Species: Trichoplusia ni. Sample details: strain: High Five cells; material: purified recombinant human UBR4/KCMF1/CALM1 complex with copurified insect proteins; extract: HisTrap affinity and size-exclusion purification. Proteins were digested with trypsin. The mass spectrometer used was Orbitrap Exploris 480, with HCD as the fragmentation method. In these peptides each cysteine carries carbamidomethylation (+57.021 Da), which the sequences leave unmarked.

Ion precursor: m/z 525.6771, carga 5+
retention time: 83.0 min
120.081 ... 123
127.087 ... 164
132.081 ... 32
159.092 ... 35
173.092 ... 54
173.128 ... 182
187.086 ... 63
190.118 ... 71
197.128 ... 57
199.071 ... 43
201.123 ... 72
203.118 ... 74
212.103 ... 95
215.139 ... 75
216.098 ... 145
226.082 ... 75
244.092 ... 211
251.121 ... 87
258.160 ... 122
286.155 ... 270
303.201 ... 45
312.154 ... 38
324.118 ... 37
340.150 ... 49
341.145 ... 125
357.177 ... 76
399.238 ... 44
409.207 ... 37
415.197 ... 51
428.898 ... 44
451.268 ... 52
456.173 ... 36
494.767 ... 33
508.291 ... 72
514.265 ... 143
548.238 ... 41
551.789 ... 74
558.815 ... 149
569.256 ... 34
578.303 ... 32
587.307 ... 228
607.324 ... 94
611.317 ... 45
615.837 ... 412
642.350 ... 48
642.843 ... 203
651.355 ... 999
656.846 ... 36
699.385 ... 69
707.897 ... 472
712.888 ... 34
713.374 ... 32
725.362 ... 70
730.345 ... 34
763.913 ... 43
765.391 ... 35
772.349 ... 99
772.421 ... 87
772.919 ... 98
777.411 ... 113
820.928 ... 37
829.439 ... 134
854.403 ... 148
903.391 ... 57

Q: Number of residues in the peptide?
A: A total of 22 residues.

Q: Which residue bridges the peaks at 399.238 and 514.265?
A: The peaks are 115.027 apart, matching aspartate (D) with residue mass 115.027.

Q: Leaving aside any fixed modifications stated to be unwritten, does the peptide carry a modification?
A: Nope.

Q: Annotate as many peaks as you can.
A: y7²⁺ 451.268, y8²⁺ +N 508.291, y9²⁺ +T 558.815, y10²⁺ +N 615.837, y11²⁺ +A 651.355, y12²⁺ +I 707.897, y13²⁺ +E 772.421, y14²⁺ +N 829.439, b2 +VW 286.155, b3 +L 399.238, b4 +D 514.265, b5 +P 611.317, b6 +N 725.362, b7 +E 854.403, y10-NH3²⁺ 607.324, y11-H2O²⁺ 642.350, y11-NH3²⁺ 642.843, y12-NH3²⁺ 699.385, y14-NH3²⁺ 820.928, a2 258.160, parent⁴⁺ 656.846, int PN 212.103, int NT 216.098, int NE-H2O 226.082, int NE 244.092, int PNE 341.145, int NEI 357.177, int WLD 415.197, int DPNE 456.173, immonium W 159.092, y13²⁺ M+1 772.919

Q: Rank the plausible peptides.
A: VWLDPNEINEIANTNSRQNIRK
Probability: 0.99

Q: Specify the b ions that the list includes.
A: b2, b3, b4, b5, b6 and b7.